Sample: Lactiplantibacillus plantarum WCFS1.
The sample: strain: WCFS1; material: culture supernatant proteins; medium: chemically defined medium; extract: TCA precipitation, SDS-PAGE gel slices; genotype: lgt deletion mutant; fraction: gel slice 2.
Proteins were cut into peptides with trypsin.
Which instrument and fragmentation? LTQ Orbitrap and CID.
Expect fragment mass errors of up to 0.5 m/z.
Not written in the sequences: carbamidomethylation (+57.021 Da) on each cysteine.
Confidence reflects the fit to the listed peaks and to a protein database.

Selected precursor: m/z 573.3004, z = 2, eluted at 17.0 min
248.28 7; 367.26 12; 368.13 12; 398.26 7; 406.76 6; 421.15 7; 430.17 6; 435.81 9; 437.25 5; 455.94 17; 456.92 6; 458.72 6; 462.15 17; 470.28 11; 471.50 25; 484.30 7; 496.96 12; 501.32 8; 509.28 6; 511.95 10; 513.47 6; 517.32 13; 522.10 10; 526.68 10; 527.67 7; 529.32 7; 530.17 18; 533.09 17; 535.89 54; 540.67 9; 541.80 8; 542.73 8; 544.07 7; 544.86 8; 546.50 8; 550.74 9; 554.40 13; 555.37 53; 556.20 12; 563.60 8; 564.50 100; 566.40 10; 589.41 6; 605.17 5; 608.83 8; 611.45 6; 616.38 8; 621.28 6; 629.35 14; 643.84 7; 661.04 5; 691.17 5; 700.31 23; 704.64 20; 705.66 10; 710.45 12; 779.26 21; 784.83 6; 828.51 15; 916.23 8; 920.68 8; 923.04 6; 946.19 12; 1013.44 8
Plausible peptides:
- GATHYVAKLEG - 99%
Error: -1.2 ppm
Protein match: Cell wall hydrolase/muramidase (acm2, F9URD9)
Protein positions: 775-785
Taxon: Lactiplantibacillus plantarum
Peaks accounted for: 517.32 is y5; 616.38 is y6 +V; 779.26 is y7 +Y; 458.72 is y8++ +H; 509.28 is y9++ +T; 544.86 is y10++ +A; 367.26 is b4; 530.17 is b5 +Y; 629.35 is b6 +V; 700.31 is b7 +A; 828.51 is b8 +K; 471.50 is b9++ +L; 611.45 is b6-H2O; 535.89 is b10++ or y10-H2O++; 564.50 is p-H2O++